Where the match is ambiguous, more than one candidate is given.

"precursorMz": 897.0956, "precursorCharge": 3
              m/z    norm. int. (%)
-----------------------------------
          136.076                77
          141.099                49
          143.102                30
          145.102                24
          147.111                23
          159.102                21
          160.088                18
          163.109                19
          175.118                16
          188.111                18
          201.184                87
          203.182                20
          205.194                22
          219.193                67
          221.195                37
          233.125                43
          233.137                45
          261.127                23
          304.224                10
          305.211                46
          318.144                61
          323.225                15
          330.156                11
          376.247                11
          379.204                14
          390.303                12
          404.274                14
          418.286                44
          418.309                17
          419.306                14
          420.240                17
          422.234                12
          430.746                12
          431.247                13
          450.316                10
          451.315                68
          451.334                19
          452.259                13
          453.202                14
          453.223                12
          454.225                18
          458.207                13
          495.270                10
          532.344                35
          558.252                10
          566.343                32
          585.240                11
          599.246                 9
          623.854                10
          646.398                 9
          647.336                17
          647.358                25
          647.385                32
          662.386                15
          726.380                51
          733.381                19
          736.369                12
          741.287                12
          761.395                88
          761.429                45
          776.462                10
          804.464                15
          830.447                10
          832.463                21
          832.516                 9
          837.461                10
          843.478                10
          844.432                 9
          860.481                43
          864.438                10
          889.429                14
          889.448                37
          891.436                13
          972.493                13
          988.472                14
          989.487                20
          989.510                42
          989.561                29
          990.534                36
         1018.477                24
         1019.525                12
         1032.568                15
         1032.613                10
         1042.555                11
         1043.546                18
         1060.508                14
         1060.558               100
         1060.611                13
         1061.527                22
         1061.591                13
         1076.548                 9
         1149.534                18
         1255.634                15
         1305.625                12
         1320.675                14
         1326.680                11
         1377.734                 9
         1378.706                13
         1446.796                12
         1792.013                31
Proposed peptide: [iTRAQ8plex]-INDNVEAPYGYMEYC[Carbamidomethyl]DK[iTRAQ8plex]
Confidence: 99%
Molecular formula: C104[13C]14H177N27[15N]2O38S2
Monoisotopic mass: 2688.2661 Da
Intensity explained: 37%
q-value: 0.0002
Order not shown by the fragments: I1-N2, P8-Y9, G10-Y11
Ion assignments: 1060.558 = b7; 761.395 = b4; 136.076 = Imm-Y; 451.315 = y1; 318.144 = internal-PYG; 726.380 = y3; 305.211 = tag ion; 860.481 = b5; 989.510 = b6; 889.448 = y4; 532.344 = b2; 566.343 = y2; 647.358 = b3; 1018.477 = y5; 1043.546 = b7-NH3; 1149.534 = y6; 1032.568 = a7; 1320.675 = b9; 891.436 = precursor-NH3^3; 972.493 = b6-NH3; 741.287 = internal-PYGYME; 390.303 = a1; 1042.555 = b7-H2O

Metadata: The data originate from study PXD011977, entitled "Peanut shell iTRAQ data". Taxon: Arachis hypogaea. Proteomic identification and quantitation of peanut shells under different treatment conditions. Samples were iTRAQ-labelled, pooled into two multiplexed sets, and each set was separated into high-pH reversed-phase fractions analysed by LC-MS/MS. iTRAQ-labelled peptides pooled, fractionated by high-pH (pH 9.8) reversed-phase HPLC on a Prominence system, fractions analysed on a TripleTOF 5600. Conditions of this sample: run type: fraction series; material: shell; extract: high-pH reversed-phase peptide fraction; itraq channels: mixed treatment conditions. enzyme=trypsin. The spectra were recorded on TripleTOF 5600.